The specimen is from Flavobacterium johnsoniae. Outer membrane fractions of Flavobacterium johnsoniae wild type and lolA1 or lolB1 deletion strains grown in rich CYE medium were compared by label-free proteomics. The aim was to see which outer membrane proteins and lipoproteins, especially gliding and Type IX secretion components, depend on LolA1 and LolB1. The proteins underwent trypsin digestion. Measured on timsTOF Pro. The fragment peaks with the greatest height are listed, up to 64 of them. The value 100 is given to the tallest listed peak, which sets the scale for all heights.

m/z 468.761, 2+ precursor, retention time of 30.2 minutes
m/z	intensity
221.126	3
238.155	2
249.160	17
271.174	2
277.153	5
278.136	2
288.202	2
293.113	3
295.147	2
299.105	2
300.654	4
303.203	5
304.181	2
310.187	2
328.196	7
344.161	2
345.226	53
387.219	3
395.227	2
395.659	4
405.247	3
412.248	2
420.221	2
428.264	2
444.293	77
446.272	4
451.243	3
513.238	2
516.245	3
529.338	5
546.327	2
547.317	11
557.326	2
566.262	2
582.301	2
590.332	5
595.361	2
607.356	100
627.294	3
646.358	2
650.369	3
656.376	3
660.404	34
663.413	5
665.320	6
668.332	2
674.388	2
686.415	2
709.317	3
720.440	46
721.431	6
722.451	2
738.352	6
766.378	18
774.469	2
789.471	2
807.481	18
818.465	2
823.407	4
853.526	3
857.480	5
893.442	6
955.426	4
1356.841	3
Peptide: ESLYVGIR
Certainty: high, 99%
PTMs: none
Bonds covered: 6 of 7
Observed mass: 935.507 Da
Fragment ions:
y5: 607.356
y4: 444.293
y3: 345.226
y6: 720.440
y7: 807.481
internal-LY-CO: 249.160
y3-NH3: 328.196
y5-NH3: 590.332
internal-LY: 277.153
y2: 288.202
y2-NH3: 271.174
y5++: 304.181
y7-H2O: 789.471